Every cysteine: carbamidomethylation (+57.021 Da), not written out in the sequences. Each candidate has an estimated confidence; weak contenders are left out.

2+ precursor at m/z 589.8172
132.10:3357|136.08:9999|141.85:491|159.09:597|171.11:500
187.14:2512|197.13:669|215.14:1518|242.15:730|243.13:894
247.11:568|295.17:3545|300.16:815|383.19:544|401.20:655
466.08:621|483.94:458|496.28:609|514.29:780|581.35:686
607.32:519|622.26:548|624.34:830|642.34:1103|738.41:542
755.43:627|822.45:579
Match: TLADLQLEYL 99%
PTMs: none
Chemical formula: C54H87N11O18
Theoretical neutral mass: 1177.6231 Da
Precursor error: -2.7 ppm
Matched intensity: 84%
Bond coverage: 7 of 9
Specificity: one end was not made by the enzyme
Stretches of unproven order: T1-L2, A3-D4
Peak annotations: 132.10 y1, 136.08 imm. Y, 187.14 a2, 197.13 b2-H2O, 215.14 b2, 242.15 int. LQ, 243.13 int. LE, 295.17 y2, 300.16 int. LAD, 383.19 b4-H2O, 401.20 b4, 496.28 b5-H2O, 514.29 b5, 624.34 b6-H2O, 642.34 b6, 738.41 b7-NH3, 755.43 b7

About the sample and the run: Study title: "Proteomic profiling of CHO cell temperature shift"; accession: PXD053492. Biological source: Cricetulus griseus. Experimental condition: strain: CHO-K1 (monoclonal antibody producing); material: cells; medium: SFM-II; treatment: temperature shift to 31 °C. The protein sample was treated with trypsin for digestion. Instrument: Orbitrap Eclipse, HCD.